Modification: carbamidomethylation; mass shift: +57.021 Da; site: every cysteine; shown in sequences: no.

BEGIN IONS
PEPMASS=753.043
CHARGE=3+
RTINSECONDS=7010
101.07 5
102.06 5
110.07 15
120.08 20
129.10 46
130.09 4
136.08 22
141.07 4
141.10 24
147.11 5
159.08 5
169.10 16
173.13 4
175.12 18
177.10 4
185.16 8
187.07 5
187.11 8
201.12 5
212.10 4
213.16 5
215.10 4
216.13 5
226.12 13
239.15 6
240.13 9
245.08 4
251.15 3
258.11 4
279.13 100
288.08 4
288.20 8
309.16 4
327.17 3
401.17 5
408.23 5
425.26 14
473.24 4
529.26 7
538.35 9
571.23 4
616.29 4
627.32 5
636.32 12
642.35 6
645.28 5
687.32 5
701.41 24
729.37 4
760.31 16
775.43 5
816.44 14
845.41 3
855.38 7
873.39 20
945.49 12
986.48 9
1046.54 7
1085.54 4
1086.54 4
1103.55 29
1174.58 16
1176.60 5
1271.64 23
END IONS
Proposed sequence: ADASKGDDLLPAGTEDYIHIR (99%)
Theoretical neutral mass: 2256.1022 Da
Precursor neutral mass: 2256.107 Da
Order not shown by the fragments: A1-D2, S4-K5, G6-D7, G13-T14
Interpreted peaks:
E immonium 102.06
H immonium 110.07
Y immonium 136.08
PA-CO internal 141.10
a2 159.08
PA internal 169.10
y1 175.12
b2 187.07
SK internal 216.13
PAG internal 226.12
ED internal 245.08
IH internal 251.15
b3 258.11
GDD internal 288.08
y2 288.20
PAGT internal 327.17
GDDL internal 401.17
y3-NH3 408.23
y3 425.26
b5 473.24
y4 538.35
PAGTED internal 571.23
y11-H2O 2+ 627.32
y11 2+ 636.32
b7 645.28
y5 701.41
b8 760.31
y6 816.44
b9-H2O 855.38
b9 873.39
y7 945.49
b10 986.48
y9-H2O 1085.54
y9-H2O 13C 1086.54
y9 1103.55
y10 1174.58
y11 1271.64

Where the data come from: Sample origin: Homo sapiens. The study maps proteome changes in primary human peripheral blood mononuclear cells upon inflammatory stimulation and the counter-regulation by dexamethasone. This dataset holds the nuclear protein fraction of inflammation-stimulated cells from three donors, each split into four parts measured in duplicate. Experimental condition: material: peripheral blood mononuclear cells; treatment: inflammatory stimulation; extract: nuclear proteins; method: Q Exactive LC-MS/MS. Acquired with HCD fragmentation.